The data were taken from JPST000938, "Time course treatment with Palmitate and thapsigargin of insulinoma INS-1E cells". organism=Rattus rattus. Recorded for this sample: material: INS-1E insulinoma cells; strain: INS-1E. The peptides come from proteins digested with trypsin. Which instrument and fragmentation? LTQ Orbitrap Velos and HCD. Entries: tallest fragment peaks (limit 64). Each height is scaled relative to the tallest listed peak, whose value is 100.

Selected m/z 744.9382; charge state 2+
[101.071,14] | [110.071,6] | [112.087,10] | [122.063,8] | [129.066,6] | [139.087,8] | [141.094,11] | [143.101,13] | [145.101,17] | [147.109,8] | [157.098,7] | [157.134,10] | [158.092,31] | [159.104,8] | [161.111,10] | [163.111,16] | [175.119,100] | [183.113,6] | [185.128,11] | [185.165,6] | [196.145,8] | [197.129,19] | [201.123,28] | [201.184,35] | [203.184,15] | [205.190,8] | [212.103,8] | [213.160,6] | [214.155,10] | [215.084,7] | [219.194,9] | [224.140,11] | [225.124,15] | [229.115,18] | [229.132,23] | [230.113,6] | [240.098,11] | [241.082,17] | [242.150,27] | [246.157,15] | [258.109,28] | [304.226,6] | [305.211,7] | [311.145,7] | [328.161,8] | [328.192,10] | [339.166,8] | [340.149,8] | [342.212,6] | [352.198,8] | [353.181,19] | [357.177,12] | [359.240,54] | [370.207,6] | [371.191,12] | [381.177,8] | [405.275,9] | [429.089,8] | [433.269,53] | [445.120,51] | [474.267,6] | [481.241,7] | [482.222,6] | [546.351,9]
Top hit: (+304.21)-QLQEVLDIAR (confidence 99%)
Modifications: an iTRAQ 8-plex tag on the N-terminus
Chemical formula: C58[13C]7H113N18[15N]O20
Monoisotopic mass: 1487.8614 Da
Mass error: +0.3 ppm
Explained intensity: 41%
Bonds covered: 6 of 9
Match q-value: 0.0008
Observed mass: 1487.862 Da
Residues the ladder does not order: Q3-L6
Peak labels:
[101.071,14] <imm(Q)> | [110.071,6] <none> | [112.087,10] <imm(R-NH3)> | [122.063,8] <none> | [129.066,6] <none> | [139.087,8] <none> | [141.094,11] <none> | [143.101,13] <none> | [145.101,17] <none> | [147.109,8] <none> | [157.098,7] <none> | [157.134,10] <none> | [158.092,31] <y1-NH3> | [159.104,8] <none> | [161.111,10] <none> | [163.111,16] <none> | [175.119,100] <y1> | [183.113,6] <none> | [185.128,11] <none> | [185.165,6] <none> | [196.145,8] <none> | [197.129,19] <none> | [201.123,28] <none> | [201.184,35] <none> | [203.184,15] <none> | [205.190,8] <none> | [212.103,8] <none> | [213.160,6] <none> | [214.155,10] <none> | [215.084,7] <none> | [219.194,9] <none> | [224.140,11] <none> | [225.124,15] <none> | [229.115,18] <none> | [229.132,23] <y2-NH3> | [230.113,6] <none> | [240.098,11] <none> | [241.082,17] <none> | [242.150,27] <none> | [246.157,15] <y2> | [258.109,28] <none> | [304.226,6] <none> | [305.211,7] <tag ion> | [311.145,7] <none> | [328.161,8] <none> | [328.192,10] <internal VLD> | [339.166,8] <internal QEV-H2O> | [340.149,8] <none> | [342.212,6] <y3-NH3> | [352.198,8] <none> | [353.181,19] <internal LQE-H2O> | [357.177,12] <internal QEV> | [359.240,54] <y3> | [370.207,6] <none> | [371.191,12] <internal LQE> | [381.177,8] <none> | [405.275,9] <a1> | [429.089,8] <none> | [433.269,53] <b1> | [445.120,51] <none> | [474.267,6] <y4> | [481.241,7] <none> | [482.222,6] <none> | [546.351,9] <b2>